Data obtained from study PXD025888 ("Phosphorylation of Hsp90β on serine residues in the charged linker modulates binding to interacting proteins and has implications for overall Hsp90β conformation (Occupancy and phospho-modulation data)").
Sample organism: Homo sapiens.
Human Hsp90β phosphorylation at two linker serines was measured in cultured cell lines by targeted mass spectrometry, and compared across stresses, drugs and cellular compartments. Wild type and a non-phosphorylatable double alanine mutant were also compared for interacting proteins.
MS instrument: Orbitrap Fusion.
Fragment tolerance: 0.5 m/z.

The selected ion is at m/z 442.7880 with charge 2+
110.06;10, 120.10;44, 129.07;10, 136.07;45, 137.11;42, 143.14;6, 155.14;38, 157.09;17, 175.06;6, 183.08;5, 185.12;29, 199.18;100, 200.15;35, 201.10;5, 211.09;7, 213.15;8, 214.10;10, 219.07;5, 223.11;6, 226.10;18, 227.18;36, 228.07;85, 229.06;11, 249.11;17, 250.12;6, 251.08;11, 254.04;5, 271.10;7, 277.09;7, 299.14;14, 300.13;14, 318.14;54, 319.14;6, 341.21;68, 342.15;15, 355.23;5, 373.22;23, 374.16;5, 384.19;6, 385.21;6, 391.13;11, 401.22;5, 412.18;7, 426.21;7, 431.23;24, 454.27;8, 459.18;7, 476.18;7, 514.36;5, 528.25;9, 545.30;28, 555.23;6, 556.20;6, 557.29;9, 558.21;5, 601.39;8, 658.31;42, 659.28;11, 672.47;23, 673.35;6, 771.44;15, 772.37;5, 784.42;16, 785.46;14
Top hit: LLINLYK(+8)
Confidence in the match: firm
Mass error: -0.9 ppm
Matched intensity: 38%
Backbone bonds with an ion: 6 of 6
Measured neutral mass: 883.561 Da
Residues the ladder does not order: none
Annotated peaks:
a2	199.18
y2	318.14
Y immonium	136.07
y5	658.31
y1	155.14
b2	227.18
y4	545.30
y3	431.23
y6	771.44
y2-H2O	300.13
y5 iso1	659.28
y4-NH3	528.25
b4	454.27
y6 iso1	772.37